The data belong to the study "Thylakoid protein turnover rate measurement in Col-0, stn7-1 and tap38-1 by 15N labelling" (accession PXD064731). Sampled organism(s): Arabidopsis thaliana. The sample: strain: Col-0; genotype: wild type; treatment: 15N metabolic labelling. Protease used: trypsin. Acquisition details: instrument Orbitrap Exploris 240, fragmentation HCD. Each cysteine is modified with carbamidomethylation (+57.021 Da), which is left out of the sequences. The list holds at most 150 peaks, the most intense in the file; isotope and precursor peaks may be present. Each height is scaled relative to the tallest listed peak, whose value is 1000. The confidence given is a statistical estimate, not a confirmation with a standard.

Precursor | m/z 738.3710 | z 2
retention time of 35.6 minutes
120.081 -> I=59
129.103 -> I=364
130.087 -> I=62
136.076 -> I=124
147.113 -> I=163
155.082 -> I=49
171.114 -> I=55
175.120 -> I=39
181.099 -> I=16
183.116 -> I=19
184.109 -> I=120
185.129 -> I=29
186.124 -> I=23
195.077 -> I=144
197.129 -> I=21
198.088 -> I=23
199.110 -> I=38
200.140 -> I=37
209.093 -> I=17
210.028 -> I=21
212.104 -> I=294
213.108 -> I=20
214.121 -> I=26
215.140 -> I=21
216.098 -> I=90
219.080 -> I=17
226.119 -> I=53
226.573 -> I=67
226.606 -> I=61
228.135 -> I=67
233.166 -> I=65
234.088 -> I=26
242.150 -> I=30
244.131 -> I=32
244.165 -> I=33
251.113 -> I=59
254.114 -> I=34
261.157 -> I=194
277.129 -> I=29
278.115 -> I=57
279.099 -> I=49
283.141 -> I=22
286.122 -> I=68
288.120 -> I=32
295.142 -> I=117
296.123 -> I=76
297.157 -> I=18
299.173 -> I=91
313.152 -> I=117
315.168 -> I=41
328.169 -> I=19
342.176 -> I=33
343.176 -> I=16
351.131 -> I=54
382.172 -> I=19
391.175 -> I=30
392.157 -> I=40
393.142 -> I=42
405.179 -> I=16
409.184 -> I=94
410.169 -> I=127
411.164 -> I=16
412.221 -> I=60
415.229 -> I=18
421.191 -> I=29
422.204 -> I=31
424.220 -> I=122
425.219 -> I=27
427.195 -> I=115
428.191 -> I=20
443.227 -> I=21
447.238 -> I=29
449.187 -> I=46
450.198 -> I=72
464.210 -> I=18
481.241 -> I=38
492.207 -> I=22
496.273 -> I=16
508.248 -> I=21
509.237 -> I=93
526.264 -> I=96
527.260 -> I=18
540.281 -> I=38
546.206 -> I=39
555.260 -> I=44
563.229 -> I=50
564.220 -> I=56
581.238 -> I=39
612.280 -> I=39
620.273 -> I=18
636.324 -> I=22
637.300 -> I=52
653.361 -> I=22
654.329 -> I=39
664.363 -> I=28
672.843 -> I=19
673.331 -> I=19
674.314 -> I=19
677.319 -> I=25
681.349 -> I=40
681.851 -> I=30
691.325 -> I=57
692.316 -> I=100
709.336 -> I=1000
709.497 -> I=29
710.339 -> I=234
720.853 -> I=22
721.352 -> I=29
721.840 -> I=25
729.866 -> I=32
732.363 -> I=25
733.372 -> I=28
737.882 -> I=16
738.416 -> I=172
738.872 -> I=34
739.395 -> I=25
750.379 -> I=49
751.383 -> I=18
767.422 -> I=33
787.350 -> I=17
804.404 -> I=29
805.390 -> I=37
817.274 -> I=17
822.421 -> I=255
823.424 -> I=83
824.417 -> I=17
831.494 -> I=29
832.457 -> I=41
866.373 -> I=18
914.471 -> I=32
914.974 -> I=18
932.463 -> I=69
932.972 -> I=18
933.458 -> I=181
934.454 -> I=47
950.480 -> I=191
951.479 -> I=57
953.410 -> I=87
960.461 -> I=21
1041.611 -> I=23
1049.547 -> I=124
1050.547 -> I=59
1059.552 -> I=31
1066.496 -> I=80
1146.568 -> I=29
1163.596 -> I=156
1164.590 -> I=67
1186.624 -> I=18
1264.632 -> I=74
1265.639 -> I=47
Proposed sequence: NPTNVQLPGMYNK - 99%
Elemental formula: C64H102N18O20S | Precursor error: +2.4 ppm | Intensity explained: 70% | Cleavages seen: 12 of 12 | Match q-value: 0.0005
Identified fragments: y1-H2O = 129.10, y1-NH3 = 130.09, imm Y = 136.08, y1 = 147.11, internal PG = 155.08, internal PT-CO = 171.11, internal PT-H2O = 181.10, a2 = 184.11, internal NV-CO = 186.12, b2-NH3 = 195.08, internal TN-H2O = 198.09, internal PT = 199.11, internal VQ-CO = 200.14, b2 = 212.10, b2 isotope = 213.11, internal NV = 214.12, internal TN = 216.10, internal VQ = 228.14, internal QL = 242.15, y2-NH3 = 244.13, y2 = 261.16, internal YN = 278.12, internal PGM = 286.12, b3-H2O = 295.14, b3-NH3 = 296.12, internal TNV-H2O = 297.16, b3 = 313.15, internal TNV = 315.17, internal NVQ = 342.18, internal NVQ isotope = 343.18, b4-H2O = 409.18, b4-NH3 = 410.17, internal PTNV = 412.22, y3 = 424.22, y3 isotope = 425.22, b4 = 427.20, internal TNVQ = 443.23, internal PGMY = 449.19, b5-H2O = 508.25, b5-NH3 = 509.24, b5 = 526.26, internal PTNVQ = 540.28, y4 = 555.26, internal PGMYN = 563.23, y5 = 612.28, b6-NH3 = 637.30, internal PTNVQL = 653.36, y12-NH3^2+ = 672.84, y12^2+ = 681.35, y12^2+ isotope = 681.85, y6-NH3 = 692.32, y6 = 709.34, y6 isotope = 710.34, b7-NH3 = 750.38, b7-NH3 isotope = 751.38, y7-NH3 = 805.39, y7 = 822.42, y7 isotope = 823.42, y8-NH3 = 933.46, y8-NH3 isotope = 934.45, y8 = 950.48, y8 isotope = 951.48, y9 = 1049.55, y9 isotope = 1050.55, y10-NH3 = 1146.57, y10 = 1163.60, y10 isotope = 1164.59, y11 = 1264.63, y11 isotope = 1265.64